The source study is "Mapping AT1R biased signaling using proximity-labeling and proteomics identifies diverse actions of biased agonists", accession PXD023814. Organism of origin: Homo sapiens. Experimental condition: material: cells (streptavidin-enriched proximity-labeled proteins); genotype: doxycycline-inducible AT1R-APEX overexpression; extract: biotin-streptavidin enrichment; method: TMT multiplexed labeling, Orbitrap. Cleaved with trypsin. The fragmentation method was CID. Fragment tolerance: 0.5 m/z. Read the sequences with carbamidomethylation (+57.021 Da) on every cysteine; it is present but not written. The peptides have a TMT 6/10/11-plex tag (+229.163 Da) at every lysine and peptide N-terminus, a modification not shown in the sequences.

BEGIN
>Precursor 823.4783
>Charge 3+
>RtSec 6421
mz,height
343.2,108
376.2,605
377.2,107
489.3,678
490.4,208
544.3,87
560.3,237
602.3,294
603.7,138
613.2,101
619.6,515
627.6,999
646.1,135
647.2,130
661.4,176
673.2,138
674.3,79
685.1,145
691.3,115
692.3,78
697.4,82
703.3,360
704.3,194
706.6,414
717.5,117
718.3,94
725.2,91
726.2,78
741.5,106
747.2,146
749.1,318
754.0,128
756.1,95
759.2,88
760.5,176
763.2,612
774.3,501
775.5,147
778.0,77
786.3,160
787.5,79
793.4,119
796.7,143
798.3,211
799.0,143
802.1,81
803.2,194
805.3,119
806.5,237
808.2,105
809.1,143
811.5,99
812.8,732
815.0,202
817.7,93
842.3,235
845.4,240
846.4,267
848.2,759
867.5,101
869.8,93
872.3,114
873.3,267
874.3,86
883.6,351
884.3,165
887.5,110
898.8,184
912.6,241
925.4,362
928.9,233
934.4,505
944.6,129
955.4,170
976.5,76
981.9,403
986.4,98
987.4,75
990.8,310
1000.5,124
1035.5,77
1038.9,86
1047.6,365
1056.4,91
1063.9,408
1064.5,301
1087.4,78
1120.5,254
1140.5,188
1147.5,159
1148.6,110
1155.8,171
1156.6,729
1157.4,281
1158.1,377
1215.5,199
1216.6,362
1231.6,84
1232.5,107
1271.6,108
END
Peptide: IGCLLSGGLDSSLVAATLLK, carrying a sodium ion in place of a proton (+21.982 Da) at an undetermined site
Reliability: 90%
Protein: Asparagine synthetase [glutamine-hydrolyzing] (ASNS, P08243)
Precursor neutral mass: 2467.413 Da
Peak annotations: 343.2 (b1), 376.2 (y1), 377.2 (y1 13C), 489.3 (y2), 490.4 (y2 13C), 560.3 (b3), 602.3 (y3), 619.6 (b10++), 673.2 (b4), 674.3 (b4 13C), 685.1 (y11++), 703.3 (y4), 704.3 (y4 13C), 706.6 (b12++), 741.5 (y12++), 763.2 (b13++), 774.3 (y5), 775.5 (y5 13C), 786.3 (b5), 798.3 (y14++), 812.8 (b14++), 817.7 (prec-H2O+++), 845.4 (y6), 848.2 (b15++), 873.3 (b6), 874.3 (b6 13C), 883.6 (b16++), 934.4 (b17++), 944.6 (y7), 990.8 (b18++), 1035.5 (y18++), 1063.9 (y19++), 1231.6 (y10)